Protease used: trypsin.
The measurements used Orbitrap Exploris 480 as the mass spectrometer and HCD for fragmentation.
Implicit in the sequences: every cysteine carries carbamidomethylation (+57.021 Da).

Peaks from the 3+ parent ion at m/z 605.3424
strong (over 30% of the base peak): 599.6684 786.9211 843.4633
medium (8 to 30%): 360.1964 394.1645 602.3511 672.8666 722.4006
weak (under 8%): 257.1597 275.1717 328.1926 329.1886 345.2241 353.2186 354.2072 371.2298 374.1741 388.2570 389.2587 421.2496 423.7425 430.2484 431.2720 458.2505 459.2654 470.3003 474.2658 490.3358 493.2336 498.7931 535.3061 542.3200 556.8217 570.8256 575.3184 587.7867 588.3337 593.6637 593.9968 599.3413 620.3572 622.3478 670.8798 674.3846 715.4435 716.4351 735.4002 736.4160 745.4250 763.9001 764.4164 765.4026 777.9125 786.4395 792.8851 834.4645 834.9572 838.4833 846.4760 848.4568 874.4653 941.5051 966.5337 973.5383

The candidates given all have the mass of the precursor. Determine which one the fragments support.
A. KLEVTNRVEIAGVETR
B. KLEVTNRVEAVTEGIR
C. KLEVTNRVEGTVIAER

Candidate B: KLEVTNRVEAVTEGIR.

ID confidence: 99%
Peak labels:
* 328.19 = y3-NH3
* 345.22 = y3
* 353.22 = b3-H2O
* 354.21 = b3-NH3
* 371.23 = b3
* 421.25 = b7++
* 470.30 = b4
* 474.27 = y4
* 535.31 = b9++
* 570.83 = b10++
* 575.32 = y5
* 599.34 = precursor-H2O+++
* 599.67 = precursor-NH3+++
* 620.36 = b11++
* 622.35 = y11++
* 670.88 = b12++
* 672.87 = y12++
* 674.38 = y6
* 722.40 = y13++
* 735.40 = b13++
* 745.43 = y7
* 763.90 = b14++
* 777.91 = y14-H2O++
* 786.92 = y14++
* 834.46 = y15-H2O++
* 834.96 = y15-NH3++
* 843.46 = y15++
* 874.47 = y8
* 973.54 = y9